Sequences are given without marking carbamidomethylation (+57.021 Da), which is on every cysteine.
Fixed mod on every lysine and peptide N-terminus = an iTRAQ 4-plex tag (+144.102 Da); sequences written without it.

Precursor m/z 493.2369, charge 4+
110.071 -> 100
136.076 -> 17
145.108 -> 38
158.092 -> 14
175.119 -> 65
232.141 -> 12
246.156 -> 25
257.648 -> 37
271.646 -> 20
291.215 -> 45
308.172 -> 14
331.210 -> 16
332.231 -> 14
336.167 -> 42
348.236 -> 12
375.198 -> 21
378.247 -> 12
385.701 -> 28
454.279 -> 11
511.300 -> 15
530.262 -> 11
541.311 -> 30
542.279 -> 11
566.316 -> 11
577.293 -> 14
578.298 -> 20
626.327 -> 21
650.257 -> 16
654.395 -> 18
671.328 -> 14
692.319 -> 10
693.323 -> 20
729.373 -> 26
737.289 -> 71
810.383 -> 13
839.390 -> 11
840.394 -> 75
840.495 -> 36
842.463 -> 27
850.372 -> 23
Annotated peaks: {"immonium H": 110.071, "immonium Y": 136.076, "whole tag": 145.108, "y1-NH3": 158.092, "y1": 175.119, "y2": 246.156, "b3 2+": 271.646, "b1": 308.172, "b4 2+": 336.167, "y3": 375.198, "b5 2+": 385.701, "b3": 542.279, "y5": 650.257, "b4": 671.328, "y6": 737.289, "y7": 850.372}
Suggested sequence: YPHEVVNHLSCDEAR
Certainty: almost certain
Chemical formula: C81[13C]3H128N25[15N]O27S | Share of listed intensity explained: 50% | Source protein: Sperm acrosome-associated protein 9 (Spaca9, Q7TPM5) | Protein's organism: Mus musculus | Observed mass: 1968.918 Da | Order not fixed by the main ion series: P2-H3, V6-H8, C11-D12

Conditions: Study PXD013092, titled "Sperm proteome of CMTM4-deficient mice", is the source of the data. The specimen is from Mus musculus. Experimental condition: material: sperm; itraq mix: Cmtm4 knockout and wild type. Peptides were produced with trypsin as the protease. Spectrometer: Q Exactive.